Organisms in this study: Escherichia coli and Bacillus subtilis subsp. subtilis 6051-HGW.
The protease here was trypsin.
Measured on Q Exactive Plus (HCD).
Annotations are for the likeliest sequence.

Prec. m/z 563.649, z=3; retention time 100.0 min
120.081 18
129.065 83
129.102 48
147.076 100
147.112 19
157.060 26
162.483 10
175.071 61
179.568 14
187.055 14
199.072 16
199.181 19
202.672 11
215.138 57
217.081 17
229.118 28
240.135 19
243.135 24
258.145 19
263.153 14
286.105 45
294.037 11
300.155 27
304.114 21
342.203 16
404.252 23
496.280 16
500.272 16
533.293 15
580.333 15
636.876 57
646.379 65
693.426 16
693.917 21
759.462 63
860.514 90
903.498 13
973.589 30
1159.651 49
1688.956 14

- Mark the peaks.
  y1	147.112
y3	404.252
y4	533.293
y5	646.379
y6	759.462
y7	860.514
y8	973.589
y10	1159.651
y10^2	580.333
y11^2	636.876
y12^2	693.426
b2	175.071
b3	304.114
y1-18	129.102
y2-18	258.145
b2-18	157.060
b3-18	286.105
a2	147.076
int SE-18	199.072
int LT	215.138
int SE	217.081
int LD	229.118
int EL	243.135
int LDA	300.155
int LLD	342.203
int LEKE	500.272

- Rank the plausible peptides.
  SSELLDALTILEKEK
Probability: 99%
Lower-ranked matches: none

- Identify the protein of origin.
  Transcription termination/antitermination protein NusA (nusA, P32727, Bacillus subtilis), residues 2 to 16.

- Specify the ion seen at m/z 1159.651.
  m/z 1159.651 is due to y10, that is, the last 10 residues (DALTILEKEK), charge 1+.